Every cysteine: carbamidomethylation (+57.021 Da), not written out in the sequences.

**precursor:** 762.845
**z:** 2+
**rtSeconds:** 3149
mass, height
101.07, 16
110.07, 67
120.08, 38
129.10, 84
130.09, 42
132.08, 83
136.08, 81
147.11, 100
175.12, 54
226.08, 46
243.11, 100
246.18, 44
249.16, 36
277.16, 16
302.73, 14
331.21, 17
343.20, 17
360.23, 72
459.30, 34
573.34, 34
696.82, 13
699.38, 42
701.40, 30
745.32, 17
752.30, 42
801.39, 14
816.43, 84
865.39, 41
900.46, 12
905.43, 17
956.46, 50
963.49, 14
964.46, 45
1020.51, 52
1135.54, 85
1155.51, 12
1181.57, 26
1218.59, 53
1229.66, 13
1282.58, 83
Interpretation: NQM(ox)DGFDQNVNVK [99%]
Modifications: oxidation on M3
Explained intensity: 60%
Bonds covered: 11 of 12
Protein match: 26S proteasome regulatory subunit 6B (PSMC4, P43686)
Location: 294-306
Taxon: Homo sapiens
Measured neutral mass: 1523.675 Da
Order not shown by the fragments: N1-Q2
Fragment assignments: 147.11 -> y1 | 246.18 -> y2 | 360.23 -> y3 | 459.30 -> y4 | 573.34 -> y5 | 701.40 -> y6 | 816.43 -> y7 | 963.49 -> y8 | 1020.51 -> y9 | 1135.54 -> y10 | 1282.58 -> y11 | 243.11 -> b2 | 129.10 -> y1-H2O | 130.09 -> y1-NH3 | 343.20 -> y3-NH3 | 1218.59 -> y11-CH4SO | 696.82 -> y12-H2O++ | 226.08 -> b2-NH3 | 101.07 -> imm(Q) | 120.08 -> imm(F)

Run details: The specimen is from Homo sapiens. Conditions of this sample: material: saliva; clinical group: healthy; fraction: 4. Ion dissociation was performed by HCD.